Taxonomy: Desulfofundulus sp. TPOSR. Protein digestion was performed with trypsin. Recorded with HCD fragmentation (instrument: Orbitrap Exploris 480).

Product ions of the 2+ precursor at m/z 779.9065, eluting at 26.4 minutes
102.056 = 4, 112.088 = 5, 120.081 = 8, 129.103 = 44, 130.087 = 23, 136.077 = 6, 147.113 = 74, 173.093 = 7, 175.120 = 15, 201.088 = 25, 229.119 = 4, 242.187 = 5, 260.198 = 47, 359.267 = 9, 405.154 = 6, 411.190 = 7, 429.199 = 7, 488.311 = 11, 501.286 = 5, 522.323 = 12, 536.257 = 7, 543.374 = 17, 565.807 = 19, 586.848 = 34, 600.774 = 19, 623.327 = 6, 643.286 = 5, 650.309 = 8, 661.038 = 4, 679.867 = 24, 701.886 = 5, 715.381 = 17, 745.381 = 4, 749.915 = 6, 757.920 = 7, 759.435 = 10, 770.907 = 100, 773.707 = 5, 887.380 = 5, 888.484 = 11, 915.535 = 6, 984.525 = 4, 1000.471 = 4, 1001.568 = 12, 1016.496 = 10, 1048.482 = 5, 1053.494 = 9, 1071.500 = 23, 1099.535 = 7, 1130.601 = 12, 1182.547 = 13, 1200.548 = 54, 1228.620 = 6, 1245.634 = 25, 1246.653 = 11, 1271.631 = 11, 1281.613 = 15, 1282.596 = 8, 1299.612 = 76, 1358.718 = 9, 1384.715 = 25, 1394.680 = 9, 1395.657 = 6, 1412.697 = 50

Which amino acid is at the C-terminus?
K, lysine.

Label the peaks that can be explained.
* 147.113 = y1 +K
* 260.198 = y2 +I
* 359.267 = y3 +V
* 488.311 = y4 +E
* 759.435 = y6 +RD
* 888.484 = y7 +E
* 1001.568 = y8 +L
* 501.286 = y8 2+
* 1130.601 = y9 +E
* 565.807 = y9 2+
* 1245.634 = y10 +D
* 623.327 = y10 2+
* 1358.718 = y11 +L
* 679.867 = y11 2+
* 715.381 = y12 2+ +A
* 201.088 = b2 +EA
* 429.199 = b4 +LD
* 1071.500 = b9
* 536.257 = b9 2+
* 1200.548 = b10 +E
* 600.774 = b10 2+
* 1299.612 = b11 +V
* 650.309 = b11 2+
* 1412.697 = b12 +I
* 129.103 = y1-H2O
* 130.087 = y1-NH3
* 242.187 = y2-H2O
* 984.525 = y8-NH3
* 1228.620 = y10-NH3
* 411.190 = b4-H2O
* 1053.494 = b9-H2O
* 1182.547 = b10-H2O
* 1281.613 = b11-H2O
* 1282.596 = b11-NH3
* 1394.680 = b12-H2O
* 1395.657 = b12-NH3
* 102.056 = a1
* 173.093 = a2
* 770.907 = parent-H2O 2+
* 229.119 = int. LD
* 112.088 = imm R-NH3

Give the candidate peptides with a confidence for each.
EALDELERDEVIK
Chance of being right: 99%

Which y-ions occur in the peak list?
y1, y2, y3, y4, y6, y7, y8, y9, y10, y11 and y12.

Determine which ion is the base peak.
The signal at m/z 770.907 is annotated parent-H2O 2+: the whole peptide after loss of water.

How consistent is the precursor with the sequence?
Calculation gives m/z 779.9016, hence an error of +6.3 ppm.